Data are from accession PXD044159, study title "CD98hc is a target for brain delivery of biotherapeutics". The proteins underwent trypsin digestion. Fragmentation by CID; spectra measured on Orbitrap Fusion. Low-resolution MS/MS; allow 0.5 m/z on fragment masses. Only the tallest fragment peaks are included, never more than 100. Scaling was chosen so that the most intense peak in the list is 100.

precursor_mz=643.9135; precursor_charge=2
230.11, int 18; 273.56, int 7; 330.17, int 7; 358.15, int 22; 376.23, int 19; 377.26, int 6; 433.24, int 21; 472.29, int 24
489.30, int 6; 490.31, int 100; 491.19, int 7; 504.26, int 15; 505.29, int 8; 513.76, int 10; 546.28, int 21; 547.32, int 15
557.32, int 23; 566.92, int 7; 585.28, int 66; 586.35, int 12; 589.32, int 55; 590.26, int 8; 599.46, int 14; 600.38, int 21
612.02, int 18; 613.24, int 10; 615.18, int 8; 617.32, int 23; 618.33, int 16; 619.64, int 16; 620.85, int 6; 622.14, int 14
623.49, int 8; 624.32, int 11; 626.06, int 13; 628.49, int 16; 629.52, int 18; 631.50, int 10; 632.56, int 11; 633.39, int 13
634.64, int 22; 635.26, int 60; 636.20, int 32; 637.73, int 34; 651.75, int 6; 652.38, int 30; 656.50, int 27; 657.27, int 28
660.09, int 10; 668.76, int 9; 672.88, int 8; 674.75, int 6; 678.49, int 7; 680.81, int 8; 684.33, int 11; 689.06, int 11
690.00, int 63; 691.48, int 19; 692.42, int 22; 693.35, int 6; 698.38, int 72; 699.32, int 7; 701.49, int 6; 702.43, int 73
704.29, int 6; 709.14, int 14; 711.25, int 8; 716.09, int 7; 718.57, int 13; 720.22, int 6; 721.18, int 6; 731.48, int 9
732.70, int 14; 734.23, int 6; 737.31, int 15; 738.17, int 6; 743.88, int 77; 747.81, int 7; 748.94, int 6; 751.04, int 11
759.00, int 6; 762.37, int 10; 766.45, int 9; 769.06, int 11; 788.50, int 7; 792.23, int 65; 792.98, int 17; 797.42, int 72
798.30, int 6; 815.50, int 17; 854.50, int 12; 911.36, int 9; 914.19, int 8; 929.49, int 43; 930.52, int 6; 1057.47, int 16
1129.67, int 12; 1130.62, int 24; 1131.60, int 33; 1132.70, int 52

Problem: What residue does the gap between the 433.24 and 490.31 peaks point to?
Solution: A residue mass of 57.02, that of glycine (G), matches the observed gap of 57.07.

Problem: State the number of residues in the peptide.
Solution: The peptide has 8 residues.

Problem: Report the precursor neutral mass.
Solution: Computed: 1285.812 Da. Method: (m/z − 1.00728) × 2.

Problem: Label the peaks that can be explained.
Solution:
490.31: y3
702.43: y5
698.38: b4
797.42: b5
585.28: b3
635.26: precursor-H2O(2+)
589.32: y4
929.49: y7
472.29: b2 or y3-H2O
557.32: a3
358.15: b1
433.24: y2
376.23: y1
815.50: y6
854.50: b6
586.35: b3 isotope
590.26: y4 isotope
491.19: y3 isotope
330.17: a1
699.32: b4 isotope
377.26: y1 isotope
930.52: y7 isotope
798.30: b5 isotope

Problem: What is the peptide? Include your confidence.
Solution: [TMT6plex]-QNILVGGK[TMT6plex], 99%

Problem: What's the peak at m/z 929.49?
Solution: At m/z 929.49: y7, corresponding to the last 7 residues (NILVGGK), charge 1+.